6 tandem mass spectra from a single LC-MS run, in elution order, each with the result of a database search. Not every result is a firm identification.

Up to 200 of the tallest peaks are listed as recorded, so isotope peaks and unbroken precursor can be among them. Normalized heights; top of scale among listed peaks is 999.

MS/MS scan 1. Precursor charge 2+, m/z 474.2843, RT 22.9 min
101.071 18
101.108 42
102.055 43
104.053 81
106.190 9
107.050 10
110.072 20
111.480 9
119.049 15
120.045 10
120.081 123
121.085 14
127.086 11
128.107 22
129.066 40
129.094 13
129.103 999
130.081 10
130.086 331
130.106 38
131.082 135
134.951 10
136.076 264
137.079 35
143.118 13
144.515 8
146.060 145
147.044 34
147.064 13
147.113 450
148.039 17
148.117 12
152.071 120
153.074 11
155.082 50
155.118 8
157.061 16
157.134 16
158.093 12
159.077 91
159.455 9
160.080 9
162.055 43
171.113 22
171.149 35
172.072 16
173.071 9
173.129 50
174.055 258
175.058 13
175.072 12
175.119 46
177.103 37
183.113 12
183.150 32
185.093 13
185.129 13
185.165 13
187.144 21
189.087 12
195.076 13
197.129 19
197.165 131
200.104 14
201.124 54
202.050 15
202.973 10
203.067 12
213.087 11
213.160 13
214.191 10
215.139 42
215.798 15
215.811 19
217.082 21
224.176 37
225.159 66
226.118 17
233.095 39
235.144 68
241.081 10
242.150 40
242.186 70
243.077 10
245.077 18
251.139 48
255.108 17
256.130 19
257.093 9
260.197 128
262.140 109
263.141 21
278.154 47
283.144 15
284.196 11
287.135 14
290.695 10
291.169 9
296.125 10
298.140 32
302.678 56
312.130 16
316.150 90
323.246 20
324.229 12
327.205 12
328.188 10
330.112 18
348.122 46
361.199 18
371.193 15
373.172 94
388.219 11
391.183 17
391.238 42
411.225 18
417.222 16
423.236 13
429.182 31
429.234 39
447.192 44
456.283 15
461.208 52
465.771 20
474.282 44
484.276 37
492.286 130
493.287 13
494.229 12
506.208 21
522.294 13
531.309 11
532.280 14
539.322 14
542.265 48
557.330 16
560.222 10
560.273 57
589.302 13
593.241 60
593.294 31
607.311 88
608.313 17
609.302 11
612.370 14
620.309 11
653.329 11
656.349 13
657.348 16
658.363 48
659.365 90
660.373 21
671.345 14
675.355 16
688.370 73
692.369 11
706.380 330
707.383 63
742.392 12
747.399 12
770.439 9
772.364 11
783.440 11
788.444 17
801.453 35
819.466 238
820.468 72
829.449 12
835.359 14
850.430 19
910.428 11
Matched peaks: nothing assigned
Interpretation: no reliable match

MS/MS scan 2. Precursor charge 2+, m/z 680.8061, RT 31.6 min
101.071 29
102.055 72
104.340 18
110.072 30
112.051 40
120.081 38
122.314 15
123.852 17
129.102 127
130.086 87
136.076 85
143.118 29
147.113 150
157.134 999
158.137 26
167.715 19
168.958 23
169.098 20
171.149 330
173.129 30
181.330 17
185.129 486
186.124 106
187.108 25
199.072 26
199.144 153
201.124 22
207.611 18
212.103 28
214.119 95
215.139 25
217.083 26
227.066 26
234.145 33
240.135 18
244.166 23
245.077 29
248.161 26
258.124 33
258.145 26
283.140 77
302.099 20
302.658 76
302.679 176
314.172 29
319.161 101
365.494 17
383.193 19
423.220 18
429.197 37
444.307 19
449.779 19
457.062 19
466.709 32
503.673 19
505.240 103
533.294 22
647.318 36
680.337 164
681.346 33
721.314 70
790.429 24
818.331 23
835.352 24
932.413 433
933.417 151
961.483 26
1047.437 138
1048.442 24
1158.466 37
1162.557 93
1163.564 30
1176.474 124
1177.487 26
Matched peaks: imm E 102.055 | y1-H2O 129.102 | y1-NH3 130.086 | y1 147.113 | a2 157.134 | a2 isotope 158.137 | b2 185.129 | internal SQ(deam)-H2O 199.072 | internal PN 212.103 | internal SQ(deam) 217.083 | internal ED-H2O 227.066 | internal ED 245.077 | b3 314.172 | y3 319.161 | b4 429.197 | y8 2+ 466.709 | y4 505.240 | y6 721.314 | y7-NH3 818.331 | y7 835.352 | y8 932.413 | y8 isotope 933.417 | y9 1047.437 | y9 isotope 1048.442 | y10-H2O 1158.466 | y10 1176.474 | y10 isotope 1177.487
Interpretation: ALEDPNSQ(deam)WGDK
Chance of being right: 0.95
Error: +2.5 ppm; Explained intensity: 60%; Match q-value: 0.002

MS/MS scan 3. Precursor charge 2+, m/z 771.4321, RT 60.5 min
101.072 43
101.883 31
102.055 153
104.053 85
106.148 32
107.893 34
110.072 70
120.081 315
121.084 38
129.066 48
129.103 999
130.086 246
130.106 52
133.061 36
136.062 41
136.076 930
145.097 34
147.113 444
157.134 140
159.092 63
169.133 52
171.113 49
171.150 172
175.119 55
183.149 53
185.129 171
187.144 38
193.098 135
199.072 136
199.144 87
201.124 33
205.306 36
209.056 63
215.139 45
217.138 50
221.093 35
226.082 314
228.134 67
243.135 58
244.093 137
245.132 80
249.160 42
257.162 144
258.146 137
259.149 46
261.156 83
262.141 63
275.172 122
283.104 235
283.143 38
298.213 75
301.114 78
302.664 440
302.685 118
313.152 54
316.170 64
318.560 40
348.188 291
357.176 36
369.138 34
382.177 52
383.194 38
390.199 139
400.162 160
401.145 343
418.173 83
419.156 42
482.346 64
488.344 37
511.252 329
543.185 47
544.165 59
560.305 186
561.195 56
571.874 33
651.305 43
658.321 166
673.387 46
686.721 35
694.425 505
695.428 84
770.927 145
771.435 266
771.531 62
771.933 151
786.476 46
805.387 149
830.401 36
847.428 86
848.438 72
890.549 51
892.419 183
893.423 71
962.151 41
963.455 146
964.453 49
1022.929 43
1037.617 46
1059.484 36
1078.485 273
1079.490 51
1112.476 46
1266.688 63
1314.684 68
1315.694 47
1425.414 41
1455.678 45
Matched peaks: imm Q 101.072 | imm F 120.081 | imm F isotope 121.084 | y1-H2O 129.103 | y1-NH3 130.086 | y1-H2O isotope 130.106 | y1 147.113 | y2-H2O 257.162 | y2-NH3 258.146 | y2-NH3 isotope 259.149 | y2 275.172 | y3 390.199 | b4 482.346 | y5 651.305 | b6 694.425 | b6 isotope 695.428 | precursor 2+ 770.927 | precursor 2+ isotope 771.435 | precursor 2+ 2nd isotope 771.933 | y7-NH3 830.401 | y7 847.428 | y7 isotope 848.438 | b8 890.549 | b9 1037.617 | b11 1266.688
Interpretation: RVILPDPVFNDQK picked at isotope +1
Chance of being right: 0.99
Explained intensity: 34%; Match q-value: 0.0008

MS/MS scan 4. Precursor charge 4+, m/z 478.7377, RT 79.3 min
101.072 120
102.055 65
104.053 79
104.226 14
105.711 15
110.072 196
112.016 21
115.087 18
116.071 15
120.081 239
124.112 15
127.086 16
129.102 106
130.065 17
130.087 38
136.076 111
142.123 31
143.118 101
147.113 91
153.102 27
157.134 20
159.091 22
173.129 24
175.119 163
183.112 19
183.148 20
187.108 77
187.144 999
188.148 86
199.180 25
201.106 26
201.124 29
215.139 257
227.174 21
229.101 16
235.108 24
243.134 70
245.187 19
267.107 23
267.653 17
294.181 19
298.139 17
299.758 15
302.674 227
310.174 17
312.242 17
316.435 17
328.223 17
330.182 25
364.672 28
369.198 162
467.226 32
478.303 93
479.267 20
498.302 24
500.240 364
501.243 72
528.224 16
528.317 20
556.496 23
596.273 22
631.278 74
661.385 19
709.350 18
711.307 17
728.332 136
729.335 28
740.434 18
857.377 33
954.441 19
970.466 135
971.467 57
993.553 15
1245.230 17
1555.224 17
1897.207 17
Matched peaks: imm E 102.055 | imm M 104.053 | imm H 110.072 | imm F 120.081 | internal TV-CO 173.129 | y1 175.119 | internal TV-H2O 183.112 | a2 187.144 | a2 isotope 188.148 | internal PM-CO 201.106 | internal TV 201.124 | b2 215.139 | internal PM 229.101 | internal HE 267.107 | y6 2+ 364.672 | y3 369.198 | y4 500.240 | y4 isotope 501.243 | internal HEFN 528.224 | y5 631.278 | y6-NH3 711.307 | y6 728.332 | y6 isotope 729.335
Interpretation: LTVDNLHEFNPMMGHR picked at isotope +1
Chance of being right: 0.80

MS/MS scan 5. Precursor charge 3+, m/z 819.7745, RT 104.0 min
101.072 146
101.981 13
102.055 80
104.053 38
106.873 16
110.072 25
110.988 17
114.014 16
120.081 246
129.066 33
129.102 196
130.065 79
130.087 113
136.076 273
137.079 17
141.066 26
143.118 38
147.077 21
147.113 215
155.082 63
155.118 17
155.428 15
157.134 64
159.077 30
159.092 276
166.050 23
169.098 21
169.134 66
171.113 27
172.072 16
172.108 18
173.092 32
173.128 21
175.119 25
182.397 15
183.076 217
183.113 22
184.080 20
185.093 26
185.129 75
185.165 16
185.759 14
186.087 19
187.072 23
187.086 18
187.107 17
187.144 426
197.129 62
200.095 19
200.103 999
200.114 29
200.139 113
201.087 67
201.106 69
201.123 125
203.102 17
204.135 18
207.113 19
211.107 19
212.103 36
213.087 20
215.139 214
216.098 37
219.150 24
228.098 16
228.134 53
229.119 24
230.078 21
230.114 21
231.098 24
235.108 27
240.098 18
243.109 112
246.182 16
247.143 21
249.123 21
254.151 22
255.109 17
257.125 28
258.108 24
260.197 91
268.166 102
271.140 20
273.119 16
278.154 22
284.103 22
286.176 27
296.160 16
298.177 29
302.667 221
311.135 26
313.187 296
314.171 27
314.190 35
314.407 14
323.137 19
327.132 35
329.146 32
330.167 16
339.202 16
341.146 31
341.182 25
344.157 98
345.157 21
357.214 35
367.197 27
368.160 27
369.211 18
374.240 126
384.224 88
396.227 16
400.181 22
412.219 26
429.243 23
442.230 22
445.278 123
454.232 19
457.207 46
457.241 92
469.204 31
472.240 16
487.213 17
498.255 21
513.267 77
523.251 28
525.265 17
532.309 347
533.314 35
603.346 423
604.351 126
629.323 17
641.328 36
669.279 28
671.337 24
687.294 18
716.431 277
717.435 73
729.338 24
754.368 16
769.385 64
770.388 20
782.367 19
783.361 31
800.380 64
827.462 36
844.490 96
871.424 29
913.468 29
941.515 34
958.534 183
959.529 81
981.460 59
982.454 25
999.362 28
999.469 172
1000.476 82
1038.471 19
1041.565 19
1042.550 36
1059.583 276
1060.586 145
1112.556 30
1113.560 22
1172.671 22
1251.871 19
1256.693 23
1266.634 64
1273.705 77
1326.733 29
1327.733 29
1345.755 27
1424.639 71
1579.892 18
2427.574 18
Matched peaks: imm Q 101.072 | imm E 102.055 | y1-H2O 129.102 | y1-NH3 130.087 | internal AS-H2O 141.066 | y1 147.113 | internal AT-H2O 155.082 | internal IA-CO 157.134 | internal AS 159.077 | a2 172.108 | internal AT 173.092 | b2-NH3 183.076 | b2-NH3 isotope 184.080 | internal IA 185.129 | internal AN 186.087 | internal TL-CO 187.144 | internal TL-H2O 197.129 | b2 200.103 | internal NI-CO 200.139 | internal AE 201.087 | internal TE-CO 203.102 | internal QT-H2O 212.103 | internal TE-H2O 213.087 | internal TL 215.139 | internal TN 216.098 | internal NI 228.134 | internal QT 230.114 | internal TE 231.098 | internal EQ-H2O 240.098 | internal NQ 243.109 | internal SAN-H2O 255.109 | internal QQ 257.125 | internal EQ 258.108 | y2 260.197 | internal IAT-H2O 268.166 | internal SAN 273.119 | internal IAT 286.176 | b3-NH3 296.160 | internal AEQ-H2O 311.135 | b3 313.187 | internal IAE 314.171 | b3 isotope 314.190 | internal AEQ 329.146 | internal TNQ 344.157 | internal TNQ isotope 345.157 | y3-NH3 357.214 | b4-NH3 367.197 | y3 374.240 | b4 384.224 | internal QIAE 442.230 | y4 445.278 | internal AEQQ 457.207 | internal LTNQ 457.241 | internal QTEI 472.240 | internal EQQT 487.213 | b5 513.267 | y5 532.309 | y5 isotope 533.314 | y6 603.346 | y6 isotope 604.351 | b6 641.328 | y7 716.431 | y7 isotope 717.435 | b7 769.385 | b7 isotope 770.388 | y8-NH3 827.462 | y8 844.490 | y9 958.534 | b9-H2O 981.460 | b9 999.469 | b9 isotope 1000.476 | y10-H2O 1041.565 | y10-NH3 1042.550 | y10 1059.583 | y10 isotope 1060.586 | b10 1112.556 | b10 isotope 1113.560 | y11 1172.671 | y12-NH3 1256.693 | b12-H2O 1266.634 | y12 1273.705 | y13-H2O 1326.733 | y13-NH3 1327.733
Interpretation: AQIAEQQTEIATLTNQLASANIK picked at isotope +1
Chance of being right: 0.99
Explained intensity: 70%; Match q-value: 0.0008

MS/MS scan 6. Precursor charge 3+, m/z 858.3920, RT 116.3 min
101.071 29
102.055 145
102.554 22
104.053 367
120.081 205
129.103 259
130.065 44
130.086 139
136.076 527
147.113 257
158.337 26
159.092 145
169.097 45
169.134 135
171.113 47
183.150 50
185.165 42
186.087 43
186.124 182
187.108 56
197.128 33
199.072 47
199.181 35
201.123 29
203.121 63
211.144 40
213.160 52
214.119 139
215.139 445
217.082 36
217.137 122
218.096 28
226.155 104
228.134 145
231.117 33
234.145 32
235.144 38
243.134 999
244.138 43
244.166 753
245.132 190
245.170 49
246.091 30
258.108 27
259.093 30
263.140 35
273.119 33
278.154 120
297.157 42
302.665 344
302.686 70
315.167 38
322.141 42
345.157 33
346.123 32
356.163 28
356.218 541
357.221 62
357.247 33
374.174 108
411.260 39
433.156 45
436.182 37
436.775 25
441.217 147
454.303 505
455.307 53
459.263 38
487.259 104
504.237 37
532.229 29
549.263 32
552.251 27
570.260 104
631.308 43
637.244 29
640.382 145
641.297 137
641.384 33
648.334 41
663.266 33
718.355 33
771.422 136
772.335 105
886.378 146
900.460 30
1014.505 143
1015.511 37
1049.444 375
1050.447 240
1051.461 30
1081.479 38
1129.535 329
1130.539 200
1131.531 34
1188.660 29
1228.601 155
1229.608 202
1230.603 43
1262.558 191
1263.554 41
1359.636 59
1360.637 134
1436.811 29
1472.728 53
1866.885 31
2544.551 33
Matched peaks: imm E 102.055 | imm M 104.053 | y1-H2O 129.103 | y1-NH3 130.086 | imm Y 136.076 | y1 147.113 | b2 228.134 | internal NSA 273.119 | y2 278.154 | b3-H2O 297.157 | b3 315.167 | internal SAY 322.141 | internal MVN 345.157 | internal SEE 346.123 | internal SSEE 433.156 | internal NSAY 436.182 | y3 441.217 | b5 549.263 | y4-H2O 552.251 | y4 570.260 | b6-NH3 631.308 | y5 641.297 | b6 648.334 | y6 772.335 | y7 886.378 | y8 1049.444 | y8 isotope 1050.447 | y10 1262.558 | y10 isotope 1263.554
Interpretation: LNSAYVSSEEMVNVYNMAEYMK picked at isotope +1
Chance of being right: 0.99
Explained intensity: 31%; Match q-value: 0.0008

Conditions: Sample details: organism: mouse gut metagenome; material: faeces. The protease here was trypsin. For these measurements the instrument was Q Exactive HF and fragmentation was done by HCD.